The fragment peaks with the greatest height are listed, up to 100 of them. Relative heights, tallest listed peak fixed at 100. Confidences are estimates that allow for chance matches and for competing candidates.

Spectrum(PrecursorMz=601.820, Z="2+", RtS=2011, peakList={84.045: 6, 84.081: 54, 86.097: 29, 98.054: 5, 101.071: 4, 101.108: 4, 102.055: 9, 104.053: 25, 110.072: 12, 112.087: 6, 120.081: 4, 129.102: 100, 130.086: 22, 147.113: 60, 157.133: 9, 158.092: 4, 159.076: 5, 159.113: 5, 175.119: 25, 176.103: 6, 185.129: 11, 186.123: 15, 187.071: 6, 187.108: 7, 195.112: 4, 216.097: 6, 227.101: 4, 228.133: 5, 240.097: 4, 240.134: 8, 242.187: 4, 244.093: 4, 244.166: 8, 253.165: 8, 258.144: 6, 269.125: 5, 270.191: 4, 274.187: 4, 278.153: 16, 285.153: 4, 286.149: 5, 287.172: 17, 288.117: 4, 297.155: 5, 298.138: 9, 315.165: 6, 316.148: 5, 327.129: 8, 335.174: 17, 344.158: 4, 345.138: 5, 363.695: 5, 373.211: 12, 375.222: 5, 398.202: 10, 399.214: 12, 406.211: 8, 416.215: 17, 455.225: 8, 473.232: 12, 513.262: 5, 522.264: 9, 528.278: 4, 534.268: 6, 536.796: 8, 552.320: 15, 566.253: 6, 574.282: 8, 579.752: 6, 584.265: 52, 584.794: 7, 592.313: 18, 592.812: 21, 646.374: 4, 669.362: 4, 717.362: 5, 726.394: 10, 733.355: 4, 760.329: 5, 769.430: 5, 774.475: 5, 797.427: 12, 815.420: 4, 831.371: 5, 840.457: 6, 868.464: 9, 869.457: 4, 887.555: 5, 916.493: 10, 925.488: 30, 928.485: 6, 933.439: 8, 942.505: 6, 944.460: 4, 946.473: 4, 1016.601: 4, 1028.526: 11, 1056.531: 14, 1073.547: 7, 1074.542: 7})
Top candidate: LRGEAAAGAAGMK [firm, 99%]
Modifications: none; Calculated monoisotopic mass: 1201.6237 Da; Backbone bonds with an ion: 7 of 12; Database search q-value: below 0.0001; Protein match: Kinesin light chain 3 (KLC3, Q6P597); Taxon: Homo sapiens; Measured neutral mass: 1201.625 Da; Residues the ladder does not order: L1-R2, G3-A7
Matched peaks:
84.045 immonium E-H2O
84.081 immonium K-NH3
86.097 immonium L/I
101.108 immonium K
102.055 immonium E
104.053 immonium M
112.087 immonium R-NH3
129.102 y1-H2O+
130.086 y1-NH3+
147.113 y1+
253.165 b2-NH3+
270.191 b2+
278.153 y2+
335.174 y3+
363.695 b8++
399.214 b9++
406.211 y4+
534.268 y6+
592.812 prec-H2O++
669.362 b7+
726.394 b8+
769.430 a9+
797.427 b9+
868.464 b10+
925.488 b11+
933.439 y11+
1028.526 a12+
1056.531 b12+

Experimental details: Species in the dataset: Homo sapiens and Mus musculus. Digested with trypsin. Acquisition instrument: Q Exactive.